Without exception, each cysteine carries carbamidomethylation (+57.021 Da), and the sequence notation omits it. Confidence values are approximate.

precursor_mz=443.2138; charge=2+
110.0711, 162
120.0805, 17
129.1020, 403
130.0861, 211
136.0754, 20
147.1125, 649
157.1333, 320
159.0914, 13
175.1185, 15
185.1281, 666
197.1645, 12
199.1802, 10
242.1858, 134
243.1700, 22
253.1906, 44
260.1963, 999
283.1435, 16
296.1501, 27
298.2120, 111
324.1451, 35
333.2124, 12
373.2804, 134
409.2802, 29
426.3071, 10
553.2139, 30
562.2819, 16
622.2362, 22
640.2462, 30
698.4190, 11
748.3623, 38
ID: HWNDSVK (99%)
PTMs: none
Formula: C39H56N12O12
Monoisotopic mass: 884.4141 Da
Error: -1.1 ppm
Explained intensity: 39%
Cleavages seen: 5 of 6
Residues the ladder does not order: N3-D4
Assigned peaks: {"imm. H": 110.0711, "y1-H2O": 129.1020, "y1-NH3": 130.0861, "y1": 147.1125, "imm. W": 159.0914, "a2": 296.1501, "b2": 324.1451, "y3": 333.2124, "b4": 553.2139, "y5": 562.2819, "b5-H2O": 622.2362, "b5": 640.2462, "y6": 748.3623}

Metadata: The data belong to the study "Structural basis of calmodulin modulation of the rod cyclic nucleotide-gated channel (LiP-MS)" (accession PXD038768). Taxon: Bos taurus. The sample: material: rod outer segment membranes. The protease here was trypsin. Spectra were acquired by HCD fragmentation; the instrument was Orbitrap Exploris 480.